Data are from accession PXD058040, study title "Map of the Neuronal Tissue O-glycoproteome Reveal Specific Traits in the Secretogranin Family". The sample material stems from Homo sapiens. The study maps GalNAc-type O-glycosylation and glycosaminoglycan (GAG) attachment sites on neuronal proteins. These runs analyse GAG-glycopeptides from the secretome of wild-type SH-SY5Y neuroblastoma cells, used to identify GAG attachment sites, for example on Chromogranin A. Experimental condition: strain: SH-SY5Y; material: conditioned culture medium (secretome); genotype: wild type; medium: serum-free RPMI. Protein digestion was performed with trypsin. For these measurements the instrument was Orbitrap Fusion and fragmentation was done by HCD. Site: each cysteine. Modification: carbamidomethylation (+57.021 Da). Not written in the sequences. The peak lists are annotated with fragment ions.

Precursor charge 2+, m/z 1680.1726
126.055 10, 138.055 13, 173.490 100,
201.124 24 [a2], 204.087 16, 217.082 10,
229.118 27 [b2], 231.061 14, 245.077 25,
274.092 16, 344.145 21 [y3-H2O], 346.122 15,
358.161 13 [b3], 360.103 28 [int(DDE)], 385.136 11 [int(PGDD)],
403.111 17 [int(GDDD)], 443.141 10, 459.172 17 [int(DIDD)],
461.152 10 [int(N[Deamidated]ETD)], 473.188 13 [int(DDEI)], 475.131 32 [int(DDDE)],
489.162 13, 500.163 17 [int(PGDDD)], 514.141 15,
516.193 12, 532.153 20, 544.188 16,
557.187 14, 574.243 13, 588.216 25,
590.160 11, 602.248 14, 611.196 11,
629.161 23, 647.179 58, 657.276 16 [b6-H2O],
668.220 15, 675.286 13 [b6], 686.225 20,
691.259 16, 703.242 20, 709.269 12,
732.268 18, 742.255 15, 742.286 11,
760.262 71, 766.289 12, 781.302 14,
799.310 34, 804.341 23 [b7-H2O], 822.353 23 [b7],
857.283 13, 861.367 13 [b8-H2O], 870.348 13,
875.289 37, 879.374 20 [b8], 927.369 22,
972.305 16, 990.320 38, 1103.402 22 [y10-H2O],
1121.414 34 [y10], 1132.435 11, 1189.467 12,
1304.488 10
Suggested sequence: IN[Deamidated]ETDTFGPGDDDEIQFDDIGDDDEDIDDI (tentative)